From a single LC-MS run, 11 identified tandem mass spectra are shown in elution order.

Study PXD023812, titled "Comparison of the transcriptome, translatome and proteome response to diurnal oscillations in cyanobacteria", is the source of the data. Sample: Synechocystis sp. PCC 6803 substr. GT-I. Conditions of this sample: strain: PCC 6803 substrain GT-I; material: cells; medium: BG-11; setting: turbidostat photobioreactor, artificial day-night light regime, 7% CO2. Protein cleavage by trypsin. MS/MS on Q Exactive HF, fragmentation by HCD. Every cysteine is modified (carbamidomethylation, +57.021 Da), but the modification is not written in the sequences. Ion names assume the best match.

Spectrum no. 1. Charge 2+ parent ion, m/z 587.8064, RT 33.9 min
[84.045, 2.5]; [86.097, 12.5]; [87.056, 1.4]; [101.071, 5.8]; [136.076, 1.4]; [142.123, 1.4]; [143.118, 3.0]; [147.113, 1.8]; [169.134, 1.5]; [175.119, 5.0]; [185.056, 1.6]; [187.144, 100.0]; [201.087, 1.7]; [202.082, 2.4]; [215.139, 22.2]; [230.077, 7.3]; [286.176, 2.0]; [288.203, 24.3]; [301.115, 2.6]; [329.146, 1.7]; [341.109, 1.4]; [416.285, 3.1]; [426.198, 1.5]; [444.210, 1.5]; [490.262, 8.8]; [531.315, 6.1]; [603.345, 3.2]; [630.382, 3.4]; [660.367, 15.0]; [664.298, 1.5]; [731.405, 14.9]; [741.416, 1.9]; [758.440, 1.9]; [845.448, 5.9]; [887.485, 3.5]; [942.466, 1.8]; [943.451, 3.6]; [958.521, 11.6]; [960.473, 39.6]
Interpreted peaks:
  84.05 immonium E-H2O
  86.10 immonium L/I
  87.06 immonium N
  101.07 immonium Q
  147.11 y1+
  426.20 b4-H2O+
  444.21 b4+
  660.37 y6+
  731.41 y7+
Possible peptides:
1. VESQASNQALK (prob. 90%)
Mods: none
Elemental formula: C48H83N15O19
Precursor error: -0.6 ppm
Species: Synechocystis sp.

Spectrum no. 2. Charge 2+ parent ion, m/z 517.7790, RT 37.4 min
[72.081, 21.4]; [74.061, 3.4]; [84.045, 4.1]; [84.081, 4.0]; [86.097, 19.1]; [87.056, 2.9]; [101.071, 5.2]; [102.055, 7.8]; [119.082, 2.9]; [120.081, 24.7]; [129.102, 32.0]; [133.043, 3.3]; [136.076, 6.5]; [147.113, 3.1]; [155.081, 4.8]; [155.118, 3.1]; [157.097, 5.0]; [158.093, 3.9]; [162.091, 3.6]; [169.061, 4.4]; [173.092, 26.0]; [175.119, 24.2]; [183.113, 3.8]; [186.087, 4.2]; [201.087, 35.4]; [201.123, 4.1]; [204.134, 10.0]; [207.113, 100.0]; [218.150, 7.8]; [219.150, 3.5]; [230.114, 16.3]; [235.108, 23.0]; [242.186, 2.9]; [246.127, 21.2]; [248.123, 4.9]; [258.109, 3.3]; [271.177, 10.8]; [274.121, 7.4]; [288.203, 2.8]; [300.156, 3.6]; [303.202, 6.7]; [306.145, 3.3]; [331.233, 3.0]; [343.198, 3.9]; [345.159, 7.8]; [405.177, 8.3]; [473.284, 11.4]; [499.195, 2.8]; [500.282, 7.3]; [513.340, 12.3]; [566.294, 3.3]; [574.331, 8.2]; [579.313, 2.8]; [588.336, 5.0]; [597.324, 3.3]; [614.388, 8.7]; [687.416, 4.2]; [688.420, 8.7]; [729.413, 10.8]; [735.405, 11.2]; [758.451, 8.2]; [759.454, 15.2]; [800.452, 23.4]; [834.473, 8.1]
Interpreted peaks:
  72.08 immonium V
  74.06 immonium T
  84.08 immonium K-NH3
  86.10 immonium L/I
  120.08 immonium F
  129.10 y1-H2O+
  147.11 y1+
  204.13 y2+
  207.11 a2+
  235.11 b2+
  303.20 y3+
  306.15 b3+
  513.34 y5+
  614.39 y6+
  729.41 y7+
  800.45 y8+
Possible peptides:
1. SFADTPLVGK (prob. 99%)
Mods: none
Elemental formula: C47H75N11O15
Precursor error: -0.9 ppm
Species: Synechocystis sp.

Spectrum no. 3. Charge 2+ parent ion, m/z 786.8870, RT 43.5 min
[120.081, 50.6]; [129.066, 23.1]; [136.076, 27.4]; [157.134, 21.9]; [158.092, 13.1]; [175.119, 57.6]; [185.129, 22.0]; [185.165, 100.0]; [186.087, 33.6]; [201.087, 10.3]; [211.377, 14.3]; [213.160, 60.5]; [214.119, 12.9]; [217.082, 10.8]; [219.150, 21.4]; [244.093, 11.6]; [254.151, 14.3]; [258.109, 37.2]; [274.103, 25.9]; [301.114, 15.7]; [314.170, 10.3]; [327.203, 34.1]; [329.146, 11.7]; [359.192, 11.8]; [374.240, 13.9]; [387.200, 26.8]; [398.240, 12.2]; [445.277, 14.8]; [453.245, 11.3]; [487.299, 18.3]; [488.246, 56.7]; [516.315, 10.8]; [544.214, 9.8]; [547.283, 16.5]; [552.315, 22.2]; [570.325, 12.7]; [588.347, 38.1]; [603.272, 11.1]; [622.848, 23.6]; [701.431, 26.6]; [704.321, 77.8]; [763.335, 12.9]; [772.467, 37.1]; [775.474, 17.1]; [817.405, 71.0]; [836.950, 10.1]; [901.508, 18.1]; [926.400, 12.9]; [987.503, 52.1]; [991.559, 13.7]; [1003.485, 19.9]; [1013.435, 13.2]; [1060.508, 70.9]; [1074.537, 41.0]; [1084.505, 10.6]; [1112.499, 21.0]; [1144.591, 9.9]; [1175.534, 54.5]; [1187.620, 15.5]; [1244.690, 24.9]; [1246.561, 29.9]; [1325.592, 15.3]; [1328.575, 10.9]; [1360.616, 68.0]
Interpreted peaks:
  158.09 y1-NH3+
  175.12 y1+
  185.17 a2+
  186.09 internal-NA
  213.16 b2+
  214.12 internal-VN
  217.08 internal-TD
  301.11 internal-NAD
  327.20 b3+
  387.20 y3+
  398.24 b4+
  488.25 y4+
  603.27 y5+
  704.32 y6+
  817.41 y7+
  1003.49 y8+
  1060.51 y9+
  1175.53 y10+
  1246.56 y11+
  1360.62 y12+
Possible peptides:
1. IVNADGWITDTPDR (prob. 99%)
Mods: none
Elemental formula: C68H105N19O24
Precursor error: +0.9 ppm
Species: Synechocystis sp.
Looks chimeric with: DAGRAEYYSVTDQEAITALQR [z=3] - b3+ 244.09, y4+ 487.30, y5+ 588.35, y6+ 701.43, b7+ 763.34, y7+ 772.47, y8+ 901.51, b8+ 926.40, b9+ 1013.44, b10+ 1112.50, y10+ 1144.59, b12+ 1328.58

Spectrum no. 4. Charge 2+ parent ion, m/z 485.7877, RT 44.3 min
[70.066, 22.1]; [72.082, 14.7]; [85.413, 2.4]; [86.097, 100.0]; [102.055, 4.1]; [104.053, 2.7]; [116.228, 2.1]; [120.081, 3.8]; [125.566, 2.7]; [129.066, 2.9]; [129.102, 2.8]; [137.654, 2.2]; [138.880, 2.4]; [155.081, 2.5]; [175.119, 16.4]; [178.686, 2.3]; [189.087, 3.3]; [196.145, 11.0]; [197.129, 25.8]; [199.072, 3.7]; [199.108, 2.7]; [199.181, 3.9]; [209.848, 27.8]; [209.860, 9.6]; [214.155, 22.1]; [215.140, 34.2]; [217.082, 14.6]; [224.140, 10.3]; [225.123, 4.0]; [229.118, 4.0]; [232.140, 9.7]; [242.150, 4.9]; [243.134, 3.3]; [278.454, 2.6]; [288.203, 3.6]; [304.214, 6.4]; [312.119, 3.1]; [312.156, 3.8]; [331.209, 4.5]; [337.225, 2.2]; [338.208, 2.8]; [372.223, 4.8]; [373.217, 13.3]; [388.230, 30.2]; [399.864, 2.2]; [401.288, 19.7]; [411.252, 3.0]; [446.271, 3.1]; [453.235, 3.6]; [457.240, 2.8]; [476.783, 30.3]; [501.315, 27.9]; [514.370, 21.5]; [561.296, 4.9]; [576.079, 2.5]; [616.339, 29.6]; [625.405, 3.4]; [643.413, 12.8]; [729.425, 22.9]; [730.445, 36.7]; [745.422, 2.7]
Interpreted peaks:
  72.08 immonium V
  86.10 immonium L/I
  175.12 y1+
  214.16 a2+
  224.14 b2-H2O+
  225.12 b2-NH3+
  229.12 internal-LD
  232.14 y2+
  242.15 b2+
  331.21 y3+
  337.23 b3-H2O+
  338.21 b3-NH3+
  388.23 y4+
  453.24 b4-NH3+
  476.78 precursor-H2O++
  501.32 y5+
  616.34 y6+
  729.43 y7+
Possible peptides:
1. QLLDLGVGR (prob. 99%)
Mods: none
Elemental formula: C42H75N13O13
Precursor error: +0.1 ppm
Species: Synechocystis sp.

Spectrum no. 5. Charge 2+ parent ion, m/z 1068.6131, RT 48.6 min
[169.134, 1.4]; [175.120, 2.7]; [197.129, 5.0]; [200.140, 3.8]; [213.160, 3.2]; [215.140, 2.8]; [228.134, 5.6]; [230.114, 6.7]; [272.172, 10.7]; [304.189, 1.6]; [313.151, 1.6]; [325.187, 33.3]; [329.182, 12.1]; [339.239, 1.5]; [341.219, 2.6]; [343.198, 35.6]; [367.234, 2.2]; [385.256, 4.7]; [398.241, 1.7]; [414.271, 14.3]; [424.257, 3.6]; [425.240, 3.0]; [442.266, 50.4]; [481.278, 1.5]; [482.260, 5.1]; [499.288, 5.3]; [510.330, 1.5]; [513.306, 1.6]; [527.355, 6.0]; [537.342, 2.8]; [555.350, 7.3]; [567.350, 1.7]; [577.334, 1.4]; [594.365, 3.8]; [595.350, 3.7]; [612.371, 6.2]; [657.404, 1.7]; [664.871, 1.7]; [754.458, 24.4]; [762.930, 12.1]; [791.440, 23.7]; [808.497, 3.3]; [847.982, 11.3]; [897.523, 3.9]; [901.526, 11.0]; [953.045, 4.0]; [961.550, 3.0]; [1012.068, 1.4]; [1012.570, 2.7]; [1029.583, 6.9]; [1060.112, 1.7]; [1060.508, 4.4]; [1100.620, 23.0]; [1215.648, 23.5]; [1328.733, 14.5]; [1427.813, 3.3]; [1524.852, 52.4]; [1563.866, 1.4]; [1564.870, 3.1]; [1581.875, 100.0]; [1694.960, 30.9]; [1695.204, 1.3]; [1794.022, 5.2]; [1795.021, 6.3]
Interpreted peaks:
  175.12 y1+
  197.13 b2-H2O+
  200.14 internal-QV-CO
  213.16 internal-VI
  215.14 b2+
  228.13 internal-QV
  230.11 internal-TQ
  272.17 y2+
  325.19 b3-H2O+
  329.18 internal-TQV
  339.24 internal-KLP
  341.22 internal-QVI
  343.20 b3+
  367.23 internal-VIGP
  385.26 y3+
  398.24 internal-QVIG
  414.27 a4+
  424.26 b4-H2O+
  425.24 b4-NH3+
  442.27 b4+
  527.36 a5+
  537.34 b5-H2O+
  555.35 b5+
  594.37 b6-H2O+
  595.35 b6-NH3+
  612.37 b6+
  657.40 y6+
  664.87 y12++
  754.46 y7+
  762.93 y14++
  791.44 y15++
  808.50 b8+
  847.98 y16++
  897.52 y17++
  901.53 y8+
  961.55 y18++
  1012.07 y19++
  1012.57 y19++ isotope
  1029.58 y9+
  1100.62 y10+
  1215.65 y11+
  1328.73 y12+
  1427.81 y13+
  1524.85 y14+
  1563.87 y15-H2O+
  1581.88 y15+
  1694.96 y16+
  1794.02 y17+
  1795.02 y17+ isotope
Possible peptides:
1. ITQVIGPVIDAQFPSGKLPR (prob. 99%)
Mods: none
Elemental formula: C98H162N26O27
Precursor error: +0.6 ppm
Species: Synechocystis sp.

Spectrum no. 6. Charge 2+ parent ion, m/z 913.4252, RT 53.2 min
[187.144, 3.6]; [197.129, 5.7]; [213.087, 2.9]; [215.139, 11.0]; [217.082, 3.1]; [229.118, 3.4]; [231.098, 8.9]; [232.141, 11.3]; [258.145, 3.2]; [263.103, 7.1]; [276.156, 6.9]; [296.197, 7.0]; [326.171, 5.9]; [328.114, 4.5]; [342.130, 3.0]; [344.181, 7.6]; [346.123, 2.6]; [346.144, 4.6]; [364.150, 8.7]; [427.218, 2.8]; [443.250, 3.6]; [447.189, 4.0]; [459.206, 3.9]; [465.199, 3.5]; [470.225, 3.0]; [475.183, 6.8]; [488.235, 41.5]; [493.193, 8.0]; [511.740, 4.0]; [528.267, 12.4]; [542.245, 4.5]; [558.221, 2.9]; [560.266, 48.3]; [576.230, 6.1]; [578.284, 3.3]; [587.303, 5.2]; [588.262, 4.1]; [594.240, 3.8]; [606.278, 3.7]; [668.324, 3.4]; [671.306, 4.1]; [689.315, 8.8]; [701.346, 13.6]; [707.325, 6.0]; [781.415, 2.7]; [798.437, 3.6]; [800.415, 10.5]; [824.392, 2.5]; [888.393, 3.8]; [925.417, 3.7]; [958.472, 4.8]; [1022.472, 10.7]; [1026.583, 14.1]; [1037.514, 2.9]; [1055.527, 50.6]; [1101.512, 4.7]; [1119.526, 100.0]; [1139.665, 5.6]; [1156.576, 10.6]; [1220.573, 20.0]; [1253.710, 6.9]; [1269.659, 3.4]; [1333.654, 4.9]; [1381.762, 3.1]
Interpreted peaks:
  187.14 internal-LT-CO
  197.13 internal-LT-H2O
  213.09 internal-TE-H2O
  215.14 internal-LT
  217.08 internal-DT
  231.10 internal-TE
  232.14 y2+
  263.10 b2+
  326.17 internal-TEL-H2O
  328.11 internal-DTE-H2O
  344.18 internal-TEL
  346.12 internal-DTE
  346.14 b3-H2O+
  364.15 b3+
  459.21 internal-DTEL
  465.20 a4+
  475.18 b4-H2O+
  493.19 b4+
  511.74 y9++
  528.27 y10-CH4SO++
  560.27 y10++
  578.28 a5+
  588.26 b5-H2O+
  606.28 b5+
  689.32 b6-H2O+
  707.33 b6+
  925.42 y8+
  958.47 y9-CH4SO+
  1022.47 y9+
  1055.53 y10-CH4SO+
  1101.51 y10-H2O+
  1119.53 y10+
  1156.58 y11-CH4SO+
  1220.57 y11+
  1269.66 y12-CH4SO+
  1333.65 y12+
Possible peptides:
1. FDTELTPPGFNLM(ox)DGR (prob. 99%)
Mods: oxidation on M13
Elemental formula: C80H120N20O27S
Precursor error: +0.3 ppm
Species: Synechocystis sp.

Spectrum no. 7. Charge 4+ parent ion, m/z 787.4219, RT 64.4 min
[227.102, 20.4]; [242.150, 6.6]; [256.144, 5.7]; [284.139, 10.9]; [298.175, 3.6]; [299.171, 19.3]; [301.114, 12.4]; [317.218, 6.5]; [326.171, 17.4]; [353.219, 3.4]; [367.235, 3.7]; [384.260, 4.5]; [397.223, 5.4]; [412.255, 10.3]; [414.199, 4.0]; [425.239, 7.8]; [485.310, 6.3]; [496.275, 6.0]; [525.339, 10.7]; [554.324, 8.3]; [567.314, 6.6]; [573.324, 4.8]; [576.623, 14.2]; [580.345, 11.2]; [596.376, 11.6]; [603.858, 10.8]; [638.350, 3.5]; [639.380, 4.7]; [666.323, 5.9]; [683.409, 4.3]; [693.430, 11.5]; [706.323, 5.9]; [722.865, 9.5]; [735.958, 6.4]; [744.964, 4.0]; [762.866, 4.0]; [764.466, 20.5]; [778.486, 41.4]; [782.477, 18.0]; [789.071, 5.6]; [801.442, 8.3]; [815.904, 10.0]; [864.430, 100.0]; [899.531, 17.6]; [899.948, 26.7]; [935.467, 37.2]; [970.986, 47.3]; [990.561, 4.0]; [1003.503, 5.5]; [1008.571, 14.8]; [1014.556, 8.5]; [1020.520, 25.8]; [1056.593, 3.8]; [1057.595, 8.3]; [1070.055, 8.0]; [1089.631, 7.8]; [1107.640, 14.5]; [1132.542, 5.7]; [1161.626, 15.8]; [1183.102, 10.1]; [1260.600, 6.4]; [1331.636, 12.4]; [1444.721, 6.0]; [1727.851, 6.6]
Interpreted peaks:
  227.10 internal-PE
  242.15 internal-QL
  256.14 internal-PW-CO
  284.14 internal-PW
  299.17 b3+
  317.22 y3+
  326.17 internal-VPE
  384.26 a4+
  397.22 internal-PWL
  412.26 b4+
  425.24 internal-VPEV
  485.31 y5+
  496.28 internal-PEVVA
  525.34 b5+
  567.31 internal-PEVVAA
  576.62 y15+++
  596.38 b6+
  666.32 y12++
  683.41 b7+
  722.87 y13++
  764.47 b8-H2O+
  782.48 b8+
  789.07 y22+++
  801.44 y7+
  815.90 y14++
  864.43 y15++
  899.95 y16++
  935.47 y17++
  970.99 y18++
  990.56 b10-H2O+
  1003.50 y9+
  1008.57 b10+
  1020.52 y19++
  1070.06 y20++
  1089.63 b11-H2O+
  1107.64 b11+
  1132.54 y10+
  1183.10 y22++
  1260.60 y11+
  1331.64 y12+
  1444.72 y13+
  1727.85 y15+
Possible peptides:
1. LGQLLASVPEVVAAAPWLAQESDRCPALGK (prob. 99%)
Mods: only the fixed ones
Elemental formula: C140H228N38O42S
Precursor error: -0.3 ppm
Species: Synechocystis sp.

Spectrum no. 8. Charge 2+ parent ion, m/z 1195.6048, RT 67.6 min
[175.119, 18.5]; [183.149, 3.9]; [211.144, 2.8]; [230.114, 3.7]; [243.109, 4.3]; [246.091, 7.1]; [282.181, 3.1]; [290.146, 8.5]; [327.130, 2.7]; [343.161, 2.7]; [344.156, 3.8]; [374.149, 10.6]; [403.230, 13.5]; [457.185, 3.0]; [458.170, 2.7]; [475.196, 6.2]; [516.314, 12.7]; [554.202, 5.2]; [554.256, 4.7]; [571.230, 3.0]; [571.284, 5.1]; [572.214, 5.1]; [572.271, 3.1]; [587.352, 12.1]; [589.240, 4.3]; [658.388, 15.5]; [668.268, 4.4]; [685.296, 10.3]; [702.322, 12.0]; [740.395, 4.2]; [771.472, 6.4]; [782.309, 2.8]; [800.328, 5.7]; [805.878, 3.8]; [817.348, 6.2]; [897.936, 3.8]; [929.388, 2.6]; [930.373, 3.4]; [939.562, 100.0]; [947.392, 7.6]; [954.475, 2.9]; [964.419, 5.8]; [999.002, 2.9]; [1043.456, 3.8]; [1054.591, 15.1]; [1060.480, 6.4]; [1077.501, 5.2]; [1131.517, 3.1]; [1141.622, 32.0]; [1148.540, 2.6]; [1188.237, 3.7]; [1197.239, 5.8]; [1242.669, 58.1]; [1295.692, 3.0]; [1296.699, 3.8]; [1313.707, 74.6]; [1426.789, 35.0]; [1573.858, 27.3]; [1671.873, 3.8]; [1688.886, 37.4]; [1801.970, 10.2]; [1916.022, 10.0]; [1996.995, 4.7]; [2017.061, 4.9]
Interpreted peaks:
  175.12 y1+
  230.11 internal-QT
  243.11 internal-NQ
  246.09 b2+
  282.18 internal-PAL
  290.15 y2+
  343.16 internal-NLD
  344.16 internal-NQT
  374.15 b3+
  403.23 y3+
  457.19 b4-H2O+
  458.17 b4-NH3+
  475.20 b4+
  516.31 y4+
  571.23 b5-H2O+
  572.21 b5-NH3+
  587.35 y5+
  589.24 b5+
  658.39 y6+
  685.30 b6-NH3+
  702.32 b6+
  771.47 y7+
  800.33 b7-NH3+
  817.35 b7+
  939.56 y9+
  947.39 b8-NH3+
  964.42 b8+
  1054.59 y10+
  1060.48 b9-NH3+
  1077.50 b9+
  1131.52 b10-NH3+
  1141.62 y11+
  1148.54 b10+
  1242.67 y12+
  1295.69 y13-H2O+
  1296.70 y13-H2O+ isotope
  1313.71 y13+
  1426.79 y14+
  1573.86 y15+
  1671.87 y16-NH3+
  1688.89 y16+
  1801.97 y17+
  1916.02 y18+
  2017.06 y19+
Possible peptides:
1. MNQTNLDFLATSDPALAAIIDR (prob. 99%)
Mods: none
Elemental formula: C103H168N28O35S
Precursor error: +0.1 ppm
Species: Synechocystis sp.

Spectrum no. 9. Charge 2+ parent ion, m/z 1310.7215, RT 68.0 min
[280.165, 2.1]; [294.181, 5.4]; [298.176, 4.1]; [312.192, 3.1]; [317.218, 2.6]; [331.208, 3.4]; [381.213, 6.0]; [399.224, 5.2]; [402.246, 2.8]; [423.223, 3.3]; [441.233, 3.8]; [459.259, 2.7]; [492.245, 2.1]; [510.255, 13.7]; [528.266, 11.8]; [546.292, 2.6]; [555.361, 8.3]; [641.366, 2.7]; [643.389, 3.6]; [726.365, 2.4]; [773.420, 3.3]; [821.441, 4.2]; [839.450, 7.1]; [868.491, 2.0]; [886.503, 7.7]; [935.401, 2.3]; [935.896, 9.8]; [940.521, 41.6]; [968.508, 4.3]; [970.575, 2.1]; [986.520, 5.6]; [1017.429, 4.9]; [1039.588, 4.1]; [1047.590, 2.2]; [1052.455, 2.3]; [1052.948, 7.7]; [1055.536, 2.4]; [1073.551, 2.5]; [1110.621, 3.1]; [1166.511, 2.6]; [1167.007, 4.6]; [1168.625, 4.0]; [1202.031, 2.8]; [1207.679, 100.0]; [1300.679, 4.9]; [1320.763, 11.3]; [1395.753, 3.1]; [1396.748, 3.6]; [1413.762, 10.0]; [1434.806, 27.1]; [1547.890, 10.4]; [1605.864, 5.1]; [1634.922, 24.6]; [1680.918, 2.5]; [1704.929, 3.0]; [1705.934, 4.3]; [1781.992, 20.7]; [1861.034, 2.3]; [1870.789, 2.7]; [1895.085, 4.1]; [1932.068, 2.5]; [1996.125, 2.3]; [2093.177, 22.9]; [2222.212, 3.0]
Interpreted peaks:
  280.17 b3-H2O+
  294.18 internal-PLT-H2O
  298.18 b3+
  312.19 internal-PLT
  331.21 y3+
  381.21 b4-H2O+
  399.22 b4+
  402.25 y4+
  441.23 internal-PLTE
  459.26 internal-PTLF
  510.26 b5-H2O+
  528.27 b5+
  546.29 internal-PTLFS
  643.39 y6+
  726.37 b7+
  821.44 b8-H2O+
  839.45 b8+
  940.52 y9+
  968.51 b9-H2O+
  986.52 b9+
  1039.59 y10+
  1055.54 b10-H2O+
  1073.55 b10+
  1110.62 y11+
  1168.63 b11-H2O+
  1207.68 y12+
  1300.68 b12+
  1320.76 y13+
  1395.75 b13-H2O+
  1396.75 b13-NH3+
  1413.76 b13+
  1434.81 y14+
  1547.89 y15+
  1634.92 y16+
  1680.92 b16+
  1781.99 y17+
  1895.09 y18+
  1996.13 y19+
  2093.18 y20+
  2222.21 y21+
Possible peptides:
1. SPLTEPTLFSINIPAVPAEQIAGVR (prob. 99%)
Mods: none
Elemental formula: C119H194N30O36
Precursor error: +0.5 ppm
Species: Synechocystis sp.

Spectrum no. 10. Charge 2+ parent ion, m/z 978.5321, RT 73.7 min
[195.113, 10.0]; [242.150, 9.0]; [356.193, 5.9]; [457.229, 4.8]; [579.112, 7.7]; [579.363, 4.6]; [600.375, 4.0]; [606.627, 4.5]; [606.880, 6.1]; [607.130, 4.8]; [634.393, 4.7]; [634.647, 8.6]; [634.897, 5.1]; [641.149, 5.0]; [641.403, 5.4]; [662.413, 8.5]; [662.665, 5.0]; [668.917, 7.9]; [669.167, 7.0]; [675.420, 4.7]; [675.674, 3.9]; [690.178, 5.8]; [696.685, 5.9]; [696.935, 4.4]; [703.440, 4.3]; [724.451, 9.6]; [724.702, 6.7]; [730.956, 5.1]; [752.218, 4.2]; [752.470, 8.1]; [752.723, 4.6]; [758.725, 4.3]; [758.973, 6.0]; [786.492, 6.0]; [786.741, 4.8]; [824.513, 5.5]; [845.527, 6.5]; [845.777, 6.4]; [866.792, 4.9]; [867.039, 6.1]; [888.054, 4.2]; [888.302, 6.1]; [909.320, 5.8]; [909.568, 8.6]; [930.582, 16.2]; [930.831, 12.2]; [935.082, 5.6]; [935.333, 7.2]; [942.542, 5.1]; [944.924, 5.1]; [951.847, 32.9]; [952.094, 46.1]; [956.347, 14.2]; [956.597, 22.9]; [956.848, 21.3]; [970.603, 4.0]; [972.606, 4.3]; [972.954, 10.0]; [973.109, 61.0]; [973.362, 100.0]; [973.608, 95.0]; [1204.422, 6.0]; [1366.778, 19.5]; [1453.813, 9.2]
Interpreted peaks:
  242.15 b2+
  356.19 b3+
  942.54 y8+
  1366.78 y12+
  1453.81 y13+
Possible peptides:
1. LQNFSPDLVVLDIVMPR (prob. 90%)
Mods: none
Elemental formula: C89H146N22O25S
Precursor error: -2.7 ppm
Species: Synechocystis sp.

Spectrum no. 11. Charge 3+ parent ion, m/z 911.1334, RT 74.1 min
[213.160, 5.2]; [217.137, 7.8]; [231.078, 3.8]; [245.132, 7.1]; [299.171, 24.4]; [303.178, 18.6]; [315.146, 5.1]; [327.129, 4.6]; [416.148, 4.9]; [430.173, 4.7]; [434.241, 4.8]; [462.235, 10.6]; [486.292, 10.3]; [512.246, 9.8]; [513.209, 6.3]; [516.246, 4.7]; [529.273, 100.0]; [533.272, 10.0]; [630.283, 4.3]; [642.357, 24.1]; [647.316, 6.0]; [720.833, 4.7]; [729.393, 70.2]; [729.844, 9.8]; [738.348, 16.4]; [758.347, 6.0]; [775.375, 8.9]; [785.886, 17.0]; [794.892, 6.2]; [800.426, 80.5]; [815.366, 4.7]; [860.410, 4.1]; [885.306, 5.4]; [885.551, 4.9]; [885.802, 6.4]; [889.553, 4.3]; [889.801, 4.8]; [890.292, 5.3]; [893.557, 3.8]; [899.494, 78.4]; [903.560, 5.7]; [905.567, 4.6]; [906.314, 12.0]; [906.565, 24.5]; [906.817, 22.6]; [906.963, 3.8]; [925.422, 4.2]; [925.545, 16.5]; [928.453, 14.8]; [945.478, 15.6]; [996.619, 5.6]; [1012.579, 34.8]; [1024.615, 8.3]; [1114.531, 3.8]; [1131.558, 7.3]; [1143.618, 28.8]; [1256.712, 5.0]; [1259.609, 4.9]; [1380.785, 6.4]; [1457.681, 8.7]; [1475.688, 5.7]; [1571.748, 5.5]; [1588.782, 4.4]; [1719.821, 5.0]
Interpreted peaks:
  213.16 internal-IV
  217.14 internal-LM-CO
  245.13 internal-LM
  299.17 b3+
  303.18 y2+
  315.15 internal-WQ
  430.17 internal-WQD
  434.24 a4+
  462.24 b4+
  512.25 y4-NH3+
  516.25 b5-NH3+
  529.27 y4+
  533.27 b5+
  630.28 b6-NH3+
  642.36 y5+
  647.32 b6+
  729.39 y6+
  758.35 b7-NH3+
  775.38 b7+
  800.43 y7+
  815.37 b8-NH3+
  899.49 y8+
  928.45 b9-NH3+
  945.48 b9+
  1012.58 y9+
  1114.53 b10-NH3+
  1131.56 b10+
  1143.62 y10+
  1256.71 y11+
  1259.61 b11+
  1457.68 b13-H2O+
  1475.69 b13+
  1571.75 b14-NH3+
  1588.78 b14+
  1719.82 b15+
Possible peptides:
1. ANLYANQGIWQDTLMIVASLPEQR (prob. 99%)
Mods: none
Elemental formula: C121H191N33O37S
Precursor error: -0.6 ppm
Species: Synechocystis sp.